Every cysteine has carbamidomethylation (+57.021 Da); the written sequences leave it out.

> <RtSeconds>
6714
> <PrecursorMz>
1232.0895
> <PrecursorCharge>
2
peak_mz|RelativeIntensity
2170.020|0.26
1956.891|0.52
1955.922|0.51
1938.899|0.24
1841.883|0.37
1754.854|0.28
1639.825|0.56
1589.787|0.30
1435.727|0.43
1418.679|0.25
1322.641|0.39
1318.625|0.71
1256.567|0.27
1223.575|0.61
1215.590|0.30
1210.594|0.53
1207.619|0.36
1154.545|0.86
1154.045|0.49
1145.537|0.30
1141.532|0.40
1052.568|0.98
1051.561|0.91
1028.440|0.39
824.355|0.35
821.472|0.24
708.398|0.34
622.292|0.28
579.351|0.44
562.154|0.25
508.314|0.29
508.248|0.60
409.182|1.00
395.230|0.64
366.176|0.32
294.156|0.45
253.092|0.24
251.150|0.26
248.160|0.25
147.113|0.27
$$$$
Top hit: (carb)-LHDVNSDGFLDEQELEALFTK
Estimated confidence: confident
Not ruled out: none found
Mods: carbamylation on the N-terminus; Precursor error: +1.7 ppm; Intensity explained: 69%; Bond coverage: 17 of 20; Source protein: Nucleobindin-2 (NUCB2, P80303); Location: 252-272
Peak annotations:
- 147.113: y1+
- 248.160: y2+
- 253.092: int(HD)
- 294.156: b2+
- 395.230: y3+
- 409.182: b3+
- 508.248: b4+
- 508.314: y4+
- 579.351: y5+
- 622.292: b5+
- 708.398: y6+
- 821.472: y7+
- 824.355: b7+
- 1028.440: b9+
- 1141.532: b10+
- 1145.537: y20-NH3++
- 1154.045: y20++
- 1154.545: y20++ iso1
- 1207.619: y10+
- 1223.575: parent-NH3++
- 1256.567: b11+
- 1322.641: y11+
- 1435.727: y12+
- 1639.825: y14+
- 1754.854: y15+
- 1841.883: y16+
- 1938.899: y17-NH3+
- 1955.922: y17+
- 2170.020: y19+

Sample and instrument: The sample was prepared from Homo sapiens. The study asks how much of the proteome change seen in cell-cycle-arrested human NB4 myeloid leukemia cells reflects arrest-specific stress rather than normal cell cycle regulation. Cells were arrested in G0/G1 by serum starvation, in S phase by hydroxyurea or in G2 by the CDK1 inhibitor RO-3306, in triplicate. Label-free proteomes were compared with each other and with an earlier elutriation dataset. Experimental condition: strain: NB4; material: cells; medium: RPMI-1640; method: label-free nanoLC-MS/MS, Q Exactive, Top10 HCD. The proteins had been digested by trypsin. Fragmentation | HCD.